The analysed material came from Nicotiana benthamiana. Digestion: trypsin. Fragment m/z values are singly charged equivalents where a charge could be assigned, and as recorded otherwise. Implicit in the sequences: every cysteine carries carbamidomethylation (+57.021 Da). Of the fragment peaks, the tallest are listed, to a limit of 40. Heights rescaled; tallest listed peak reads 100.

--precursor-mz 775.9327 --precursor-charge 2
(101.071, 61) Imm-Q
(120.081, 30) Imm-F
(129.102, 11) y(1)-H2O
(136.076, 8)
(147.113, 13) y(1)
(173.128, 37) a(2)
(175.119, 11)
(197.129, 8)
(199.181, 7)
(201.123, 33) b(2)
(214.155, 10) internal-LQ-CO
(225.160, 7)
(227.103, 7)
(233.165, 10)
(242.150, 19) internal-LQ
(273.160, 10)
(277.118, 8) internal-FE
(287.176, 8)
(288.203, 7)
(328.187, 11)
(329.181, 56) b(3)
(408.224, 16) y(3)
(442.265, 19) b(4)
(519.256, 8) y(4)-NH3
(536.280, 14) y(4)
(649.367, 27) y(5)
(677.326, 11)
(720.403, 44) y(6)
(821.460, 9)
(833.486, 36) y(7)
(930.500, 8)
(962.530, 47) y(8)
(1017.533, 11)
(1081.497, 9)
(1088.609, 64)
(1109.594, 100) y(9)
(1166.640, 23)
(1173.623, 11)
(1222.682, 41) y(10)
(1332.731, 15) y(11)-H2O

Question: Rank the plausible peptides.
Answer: SLQLFEIALQNFK
Match confidence: very high, 99%

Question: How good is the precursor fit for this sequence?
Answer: Compared with the calculated m/z (775.9325), the error amounts to +0.3 ppm.

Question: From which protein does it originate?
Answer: 26S proteasome non-ATPase regulatory subunit 11 homolog (LOC104237578, A0A1U7XT32, Nicotiana sylvestris), residues 316 to 328; the same sequence is also encoded elsewhere (other genes: 2).